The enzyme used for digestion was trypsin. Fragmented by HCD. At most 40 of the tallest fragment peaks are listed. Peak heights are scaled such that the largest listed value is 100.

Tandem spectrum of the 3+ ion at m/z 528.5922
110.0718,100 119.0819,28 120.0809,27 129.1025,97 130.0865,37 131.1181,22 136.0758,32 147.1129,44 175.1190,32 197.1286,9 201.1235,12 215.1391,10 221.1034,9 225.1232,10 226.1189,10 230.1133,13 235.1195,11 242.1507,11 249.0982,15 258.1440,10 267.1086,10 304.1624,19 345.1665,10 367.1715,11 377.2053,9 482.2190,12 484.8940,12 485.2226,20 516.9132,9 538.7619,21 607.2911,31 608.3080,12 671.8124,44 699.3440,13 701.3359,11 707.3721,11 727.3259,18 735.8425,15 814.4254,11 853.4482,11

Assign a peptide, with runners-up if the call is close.
LQEHLNMEREER (very high)

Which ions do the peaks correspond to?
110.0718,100 [immonium H] 119.0819,28 [?] 120.0809,27 [?] 129.1025,97 [?] 130.0865,37 [?] 131.1181,22 [?] 136.0758,32 [?] 147.1129,44 [?] 175.1190,32 [y1] 197.1286,9 [?] 201.1235,12 [?] 215.1391,10 [?] 221.1034,9 [?] 225.1232,10 [b2-17] 226.1189,10 [?] 230.1133,13 [?] 235.1195,11 [?] 242.1507,11 [b2] 249.0982,15 [?] 258.1440,10 [?] 267.1086,10 [?] 304.1624,19 [y2] 345.1665,10 [?] 367.1715,11 [?] 377.2053,9 [?] 482.2190,12 [y7(2+)] 484.8940,12 [?] 485.2226,20 [?] 516.9132,9 [?] 538.7619,21 [y8(2+)] 607.2911,31 [y9(2+)] 608.3080,12 [?] 671.8124,44 [y10(2+)] 699.3440,13 [?] 701.3359,11 [?] 707.3721,11 [?] 727.3259,18 [y11-17(2+)] 735.8425,15 [y11(2+)] 814.4254,11 [?] 853.4482,11 [?]

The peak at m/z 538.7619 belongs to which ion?
At m/z 538.7619: y8(2+), corresponding to the last 8 residues (LNMEREER), charge 2+.

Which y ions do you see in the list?
y1, y2, y7, y8, y9, y10 and y11.

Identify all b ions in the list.
b2.